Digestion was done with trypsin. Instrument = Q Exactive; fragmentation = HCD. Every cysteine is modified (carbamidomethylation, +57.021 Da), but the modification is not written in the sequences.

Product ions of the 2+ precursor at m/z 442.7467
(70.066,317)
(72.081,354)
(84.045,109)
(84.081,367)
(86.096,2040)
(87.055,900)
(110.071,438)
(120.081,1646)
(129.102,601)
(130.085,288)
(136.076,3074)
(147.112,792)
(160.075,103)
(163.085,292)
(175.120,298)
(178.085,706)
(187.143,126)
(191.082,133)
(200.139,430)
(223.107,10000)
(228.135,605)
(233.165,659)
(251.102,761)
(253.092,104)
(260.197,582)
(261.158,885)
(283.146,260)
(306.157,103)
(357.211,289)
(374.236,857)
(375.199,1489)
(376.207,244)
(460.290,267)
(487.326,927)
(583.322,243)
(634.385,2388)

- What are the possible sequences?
  SYFLNLK (confident)

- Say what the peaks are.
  {"immonium K-NH3": 84.08, "immonium L/I": 86.10, "immonium N": 87.06, "immonium F": 120.08, "y1-H2O": 129.10, "y1-NH3": 130.09, "immonium Y": 136.08, "y1": 147.11, "int(LN-CO)": 200.14, "a2": 223.11, "int(LN)": 228.14, "int(FL-CO)": 233.17, "b2": 251.10, "y2": 260.20, "int(FL)": 261.16, "y3-NH3": 357.21, "y3": 374.24, "int(FLN)": 375.20, "y4": 487.33, "y5": 634.39}

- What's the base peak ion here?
  The signal at m/z 223.107 corresponds to a2, namely the first 2 residues (SY), charge 1+, minus CO.

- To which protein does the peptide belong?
  Golgi to ER traffic protein 4 (GET4, Q12125), residues 261 to 267.